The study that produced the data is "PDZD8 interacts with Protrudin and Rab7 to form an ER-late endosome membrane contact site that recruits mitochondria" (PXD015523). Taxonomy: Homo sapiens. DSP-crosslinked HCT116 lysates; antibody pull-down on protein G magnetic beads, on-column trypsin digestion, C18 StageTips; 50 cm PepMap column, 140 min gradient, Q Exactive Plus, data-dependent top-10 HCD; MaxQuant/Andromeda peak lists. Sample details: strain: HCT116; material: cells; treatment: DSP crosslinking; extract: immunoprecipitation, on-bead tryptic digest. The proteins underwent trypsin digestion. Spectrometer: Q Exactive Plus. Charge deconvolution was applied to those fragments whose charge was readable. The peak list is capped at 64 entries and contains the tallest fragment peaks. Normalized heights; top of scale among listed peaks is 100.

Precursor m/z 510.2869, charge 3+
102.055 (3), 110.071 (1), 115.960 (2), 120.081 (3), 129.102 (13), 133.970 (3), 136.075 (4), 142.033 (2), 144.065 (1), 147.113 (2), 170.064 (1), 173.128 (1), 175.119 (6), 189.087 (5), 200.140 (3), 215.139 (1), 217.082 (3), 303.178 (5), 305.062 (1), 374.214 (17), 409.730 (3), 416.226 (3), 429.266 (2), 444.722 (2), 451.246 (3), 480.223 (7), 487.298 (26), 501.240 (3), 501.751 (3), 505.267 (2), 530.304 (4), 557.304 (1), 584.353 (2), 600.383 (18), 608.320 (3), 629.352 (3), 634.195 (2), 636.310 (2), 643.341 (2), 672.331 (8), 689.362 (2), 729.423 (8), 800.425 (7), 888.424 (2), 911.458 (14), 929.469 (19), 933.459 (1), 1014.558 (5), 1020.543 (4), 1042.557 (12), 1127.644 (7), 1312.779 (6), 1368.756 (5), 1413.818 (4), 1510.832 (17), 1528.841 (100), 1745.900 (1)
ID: DTARLDKELLAQR (confidence 99%)
Modified residues: none
Molecular formula: C64H113N21O22
Theoretical neutral mass: 1527.8369 Da
Explained intensity: 69%
From protein: Cingulin (CGN, Q9P2M7)
Location: 930-942
Organism: Homo sapiens
Measured neutral mass: 1527.839 Da
Stretches of unproven order: A3-L5
Ion assignments:
  175.119 y1
  303.178 y2
  374.214 y3
  487.298 y4
  600.383 y5
  729.423 y6
  429.266 y7(2+)
  1312.779 y11
  1413.818 y12
  217.082 b2
  557.304 b5
  672.331 b6
  800.425 b7
  929.469 b8
  1042.557 b9
  911.458 b8-H2O
  189.087 a2
  1014.558 a9
  1528.841 prec
  102.055 E immonium